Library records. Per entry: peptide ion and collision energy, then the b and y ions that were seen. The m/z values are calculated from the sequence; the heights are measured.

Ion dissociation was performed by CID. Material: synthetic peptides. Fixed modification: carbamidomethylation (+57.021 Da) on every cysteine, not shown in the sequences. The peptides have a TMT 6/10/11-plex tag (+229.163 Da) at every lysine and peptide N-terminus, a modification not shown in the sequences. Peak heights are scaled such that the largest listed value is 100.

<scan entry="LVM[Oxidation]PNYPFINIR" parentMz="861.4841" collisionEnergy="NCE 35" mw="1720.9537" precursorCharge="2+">
<x>1133.610 442.323 589.358 343.254 759.451 1280.646 963.517 1379.714 922.515 1547.849 800.454 402.246 1320.722 1036.557 1434.765 515.330 1207.638 288.203 567.309 640.826 662.398 686.411 690.361 1060.570</x>
<I>100 51 40 38 28 27 23 20 10 8 7 6 6 4 4 3 3 2 2 2 2 2 1 1</I>
<annotation>"y9" "b2" "b3" "b1" "y6" "y10" "b6" "y11" "y7" "b11" "b5" "y3" "b9" "y8" "b10" "y4" "b8" "y2" "y9^2" "y10^2" "y5" "b4" "y11^2" "b7"</annotation>
</scan>

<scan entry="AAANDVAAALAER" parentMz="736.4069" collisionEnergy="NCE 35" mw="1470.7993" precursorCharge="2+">
<x>672.351 800.462 1171.607 372.244 984.531 1100.569 301.207 842.457 913.494 1029.532 701.394 771.420 1297.695 1097.615 443.282 557.324 915.489 458.248 630.357 1168.652 559.320 488.283 375.199 304.162</x>
<I>100 83 29 21 21 21 18 18 18 17 15 15 15 12 11 11 11 8 7 7 6 4 3 1</I>
<annotation>"b5" "y8" "y12" "b2" "b9" "y11" "b1" "b7" "b8" "y10" "y7" "b6" "b12" "b10" "b3" "b4" "y9" "y9^2" "y6" "b11" "y5" "y4" "y3" "y2"</annotation>
</scan>

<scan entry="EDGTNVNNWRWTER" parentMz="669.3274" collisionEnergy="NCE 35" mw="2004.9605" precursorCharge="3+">
<x>766.871 916.432 474.240 746.352 591.289 708.347 824.385 845.420 851.910 801.387 632.309 747.390 359.213 687.837 524.260 531.261 1073.506 405.209 959.463 467.238 738.361 304.162 1259.585 374.198 933.469</x>
<I>100 97 69 51 37 29 29 23 17 16 14 14 11 11 10 10 10 9 9 7 7 4 3 1 1</I>
<annotation>"y12^2" "b13^2" "b2" "b5" "y4" "b10^2" "y13^2" "b6" "b12^2" "b11^2" "b4" "y5" "b1" "y10^2" "y7^2" "b3" "b8" "y3" "b7" "y6^2" "y11^2" "y2" "b9" "y5^2" "y6"</annotation>
</scan>

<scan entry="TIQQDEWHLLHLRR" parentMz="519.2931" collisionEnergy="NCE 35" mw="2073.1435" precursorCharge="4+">
<x>687.873 444.304 630.360 751.902 572.361 634.317 404.269 501.604 700.419 458.918 331.220 815.446 347.727 315.535 420.576 544.289 944.590 807.531 175.119 581.363 581.984 690.859 291.185 747.401 1130.568</x>
<I>100 63 63 58 44 27 21 17 15 14 13 13 12 10 10 8 8 6 5 4 4 4 3 3 1</I>
<annotation>"y10^2" "y3" "y9^2" "y11^2" "b3" "b8^2" "y6^2" "y11^3" "b4" "y10^3" "y2" "b5" "y5^2" "y7^3" "y9^3" "y12^3" "y7" "y6" "y1" "y4" "y13^3" "b9^2" "y4^2" "b10^2" "b7"</annotation>
</scan>

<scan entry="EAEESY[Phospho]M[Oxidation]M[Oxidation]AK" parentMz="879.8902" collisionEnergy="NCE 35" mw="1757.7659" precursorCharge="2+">
<x>559.292 688.335 359.213 376.276 1071.445 430.250 775.367 447.313 1400.568 1383.505 741.384 1312.468 1018.397 594.348 1165.432 984.413 1200.488 600.748 665.269 700.787 1329.531 492.710</x>
<I>100 92 53 51 46 41 40 30 28 27 25 20 19 14 14 9 7 6 6 6 6 3</I>
<annotation>"b3" "b4" "b1" "y1" "y6" "b2" "b5" "y2" "y9" "b9" "y4" "b8" "b6" "y3" "b7" "y5" "y7" "y7^2" "y8^2" "y9^2" "y8" "y5^2"</annotation>
</scan>

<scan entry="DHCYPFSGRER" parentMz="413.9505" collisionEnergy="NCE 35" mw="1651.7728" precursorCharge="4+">
<x>424.722 586.269 506.254 391.182 482.256 321.647 403.179 345.197 241.632 283.484 436.868 376.196 175.119 493.561 642.287 604.316 230.635 302.662 337.838 450.547 517.284 525.239 805.350 304.162 451.705 675.317</x>
<I>100 64 59 40 31 27 18 17 13 10 10 9 7 6 5 3 2 2 2 2 2 2 2 1 1 1</I>
<annotation>"y7^2" "y9^2" "y8^2" "y9^3" "b2" "b3^2" "b4^2" "b1" "b2^2" "y7^3" "y10^3" "y6^2" "y1" "b10^3" "b3" "y5" "y3^2" "y5^2" "y8^3" "b9^3" "y4" "b6^2" "b4" "y2" "b5^2" "b9^2"</annotation>
</scan>

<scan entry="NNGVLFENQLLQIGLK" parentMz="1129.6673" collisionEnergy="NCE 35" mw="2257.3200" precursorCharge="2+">
<x>958.064 900.608 727.430 1003.541 376.276 1644.989 546.381 1471.811 787.524 1245.642 614.346 1358.727 659.465 1255.794 1599.869 1712.953 874.498 1384.836 1013.692 1531.905 1141.751 458.256 515.278 489.360 872.532 1769.975 1883.059 901.043 1117.584 571.379 1801.078 1915.121</x>
<I>100 91 87 87 72 70 69 67 65 56 52 52 44 44 44 44 35 35 31 30 28 24 24 17 13 13 13 9 6 4 4 4</I>
<annotation>"y15^2" "y6" "b5" "b7" "y1" "y12" "y3" "b11" "y5" "b9" "b4" "b10" "y4" "y9" "b12" "b13" "b6" "y10" "y7" "y11" "y8" "b2" "b3" "y2" "y13^2" "b14" "b15" "y14^2" "b8" "y8^2" "y14" "y15"</annotation>
</scan>

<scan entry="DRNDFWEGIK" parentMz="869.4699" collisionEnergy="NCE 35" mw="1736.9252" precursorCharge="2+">
<x>1008.572 697.375 730.368 546.381 1192.558 376.276 1362.664 1063.516 675.424 615.341 1237.641 345.197 1123.599 1249.580 1393.743 489.360 625.294 501.298 596.783 877.437 681.836 504.789</x>
<I>100 78 73 51 40 32 24 16 15 9 9 7 7 7 6 5 5 4 4 4 3 1</I>
<annotation>"y6" "y9^2" "b4" "y3" "b7" "y1" "b9" "b6" "y4" "b3" "y8" "b1" "y7" "b8" "y9" "y2" "b8^2" "b2" "b7^2" "b5" "b9^2" "y6^2"</annotation>
</scan>

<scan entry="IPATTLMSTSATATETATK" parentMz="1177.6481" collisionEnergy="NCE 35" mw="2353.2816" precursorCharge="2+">
<x>1051.583 1397.732 1209.652 1528.773 879.498 950.536 957.564 1310.700 826.524 1122.620 649.408 1006.525 1044.596 713.440 1404.761 343.254 1641.857 477.323 1742.904 1145.644 778.451 548.361 1303.713 376.276 1705.888 511.344 612.392 1232.676 1843.952 1576.845 1475.798 1806.936 1979.020 440.307 871.956 1877.973 1914.989 605.330</x>
<I>100 99 79 79 68 68 65 61 59 50 43 39 33 27 27 26 26 25 24 23 21 20 15 14 14 11 11 11 11 10 8 7 7 4 4 4 3 2</I>
<annotation>"y8" "y12" "y10" "y13" "y6" "y7" "b7" "y11" "b6" "y9" "y4" "y18^2" "b8" "b5" "b12" "b1" "y14" "y2" "y15" "b9" "y5" "y3" "b11" "y1" "b15" "b3" "b4" "b10" "y16" "b14" "b13" "b16" "b18" "b2" "y15^2" "b17" "y17" "y10^2"</annotation>
</scan>